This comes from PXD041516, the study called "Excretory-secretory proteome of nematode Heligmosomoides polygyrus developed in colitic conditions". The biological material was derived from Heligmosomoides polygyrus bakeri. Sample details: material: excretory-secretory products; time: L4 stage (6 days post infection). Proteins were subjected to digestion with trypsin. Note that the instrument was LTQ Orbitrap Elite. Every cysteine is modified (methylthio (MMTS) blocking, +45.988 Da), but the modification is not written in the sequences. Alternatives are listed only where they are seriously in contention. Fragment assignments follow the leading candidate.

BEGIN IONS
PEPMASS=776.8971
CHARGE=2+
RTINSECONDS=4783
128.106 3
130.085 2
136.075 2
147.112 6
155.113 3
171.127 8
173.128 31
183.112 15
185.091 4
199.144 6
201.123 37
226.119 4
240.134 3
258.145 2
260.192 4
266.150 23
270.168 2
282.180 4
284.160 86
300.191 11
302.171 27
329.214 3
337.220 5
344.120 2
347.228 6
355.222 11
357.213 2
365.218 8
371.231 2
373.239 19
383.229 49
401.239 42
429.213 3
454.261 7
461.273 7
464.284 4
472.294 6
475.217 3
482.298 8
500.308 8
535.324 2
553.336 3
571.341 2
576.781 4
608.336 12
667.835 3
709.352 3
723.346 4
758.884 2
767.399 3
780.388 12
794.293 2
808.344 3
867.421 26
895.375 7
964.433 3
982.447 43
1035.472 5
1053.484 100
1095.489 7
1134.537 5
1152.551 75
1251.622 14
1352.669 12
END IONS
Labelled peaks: [(147.112, "y1"), (347.228, "y3"), (461.273, "y4"), (608.336, "y5"), (780.388, "y7"), (867.421, "y8"), (982.447, "y9"), (1053.484, "y10"), (1152.551, "y11"), (576.781, "y11^2"), (1251.622, "y12"), (1352.669, "y13"), (201.123, "b2"), (302.171, "b3"), (401.239, "b4"), (500.308, "b5"), (571.341, "b6"), (130.085, "y1-NH3"), (329.214, "y3-H2O"), (964.433, "y9-H2O"), (1035.472, "y10-H2O"), (1134.537, "y11-H2O"), (667.835, "y13-H2O^2"), (183.112, "b2-H2O"), (284.160, "b3-H2O"), (383.229, "b4-H2O"), (482.298, "b5-H2O"), (553.336, "b6-H2O"), (173.128, "a2"), (199.144, "internal VV"), (282.180, "internal TVV-H2O"), (300.191, "internal TVV"), (371.231, "internal TVVA")]
Peptide call: VTTVVADSGDFNSIK
Assignment confidence: very high, 99%
Modified residues: none | Chemical formula: C67H109N17O25 | Monoisotopic mass: 1551.7781 Da | Error: +1.0 ppm | Observed mass: 1551.780 Da | Residues whose order the peaks leave open: V1-T2, G9-D10, S13-I14